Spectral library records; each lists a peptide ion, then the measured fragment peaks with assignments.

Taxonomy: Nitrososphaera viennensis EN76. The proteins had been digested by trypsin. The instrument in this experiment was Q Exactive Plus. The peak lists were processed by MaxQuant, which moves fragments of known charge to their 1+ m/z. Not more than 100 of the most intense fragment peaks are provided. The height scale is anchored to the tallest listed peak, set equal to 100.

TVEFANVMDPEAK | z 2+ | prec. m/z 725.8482
101.071, 4
102.055, 3 immonium E
120.081, 6 immonium F
128.107, 1
129.102, 11 y1-H2O
130.086, 3 y1-NH3
147.113, 5 y1
169.134, 1
173.129, 100 a2
183.113, 3 b2-H2O
186.088, 3 internal AN
201.123, 51 b2
218.150, 15 y2
223.778, 1
227.102, 3 internal PE
229.119, 4 internal VE
231.113, 4
249.123, 8 internal EF-CO
254.149, 1
259.108, 2 internal EF-H2O
277.118, 6 internal EF
285.156, 1 internal ANV
298.139, 6 internal PEA
312.155, 2 b3-H2O
330.167, 21 b3
333.155, 2 internal FAN
342.129, 1 internal DPE
416.192, 1
426.235, 1 y4-H2O
432.224, 1 internal FANV
444.245, 74 y4
462.198, 2 internal EFAN
477.236, 2 b4
498.233, 1
530.264, 2 b5-H2O
543.254, 4
559.273, 12 y5
561.266, 1 y10++
644.303, 1 b6-H2O
645.289, 1 b6-NH3
690.311, 24 y6
722.411, 1
789.386, 7 y7
903.423, 13 y8
904.414, 4
974.460, 17 y9
975.452, 3
1121.526, 18 y10
1250.566, 17 y11
Confidence: 99%

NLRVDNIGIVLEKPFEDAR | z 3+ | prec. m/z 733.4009
159.092, 1
171.112, 1 internal IG
173.644, 1
175.119, 12 y1
183.113, 1
185.164, 3 internal IV-CO
200.139, 4 a2
201.106, 2
213.160, 9 internal IV
215.140, 2 internal LE-CO
216.098, 1
217.134, 2 internal PF-CO
222.124, 2
228.134, 1 b2
229.595, 1
240.098, 4
240.134, 23 internal EK-H2O
243.134, 7 internal LE
245.128, 1 internal PF
246.156, 100 y2
258.145, 3 internal EK
275.209, 2
277.085, 2
303.214, 10
341.219, 1
342.201, 2 internal VLE
349.292, 1
353.182, 3
358.142, 1
361.184, 4 y3
367.674, 2 y6++
399.236, 3
402.497, 1
406.751, 4
413.237, 1 b7++
431.727, 3 y7++
432.225, 4
433.733, 2
440.149, 3
441.742, 7 b8++
464.734, 3
489.200, 7 internal PFED
489.762, 2
490.225, 2 y4
498.284, 7 b9++
539.221, 2
555.275, 2
572.295, 1
598.331, 8 b5
612.810, 1
617.289, 2
637.294, 3 y5
684.407, 1
712.372, 10 b6
728.062, 1
797.459, 2 a7
812.500, 45
825.461, 8 b7
829.393, 32
859.425, 2
862.443, 33 y7
864.463, 3 b8-H2O
882.479, 71 b8
928.446, 11
929.467, 5
943.544, 4
948.398, 2
967.570, 13 a9
991.485, 41 y8
993.502, 3
995.565, 70 b9
997.557, 1
1041.550, 8
1042.540, 2
1044.575, 5
1066.627, 3
1067.647, 2
1094.632, 45 b10
1104.567, 52 y9
1158.632, 8
1179.721, 3 a11
1203.641, 20 y10
1207.723, 15 b11
1256.648, 2
1277.698, 1
1308.779, 4
1336.764, 38 b12
1338.759, 3
1464.848, 5 b13
1953.048, 13 b17
2198.198, 40 prec
Confidence: 99%

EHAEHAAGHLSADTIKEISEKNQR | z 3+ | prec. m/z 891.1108
249.098, 16 b2-H2O
267.109, 47 b2
338.145, 32 b3
384.407, 4
404.348, 5
431.191, 4
449.174, 7 b4-H2O
467.190, 17 b4
545.320, 7 y4
552.752, 6
566.312, 6 y9++
604.245, 7 b5
657.272, 4 b6-H2O
675.280, 12 b6
705.319, 6 b14-H2O++
746.322, 5 b7
761.390, 29 y6
803.075, 5
803.361, 4
848.760, 7
874.475, 31 y7
885.771, 17
964.014, 10
1003.518, 55 y8
1034.535, 9 y19++
1035.051, 11
1053.456, 5
1103.571, 6
1131.607, 43 y9
1167.599, 8 y21++
1203.115, 11 y22++
1618.836, 5 y14
1997.042, 12 y18
2405.182, 21
2653.322, 64
2671.304, 100 prec
Confidence: 99%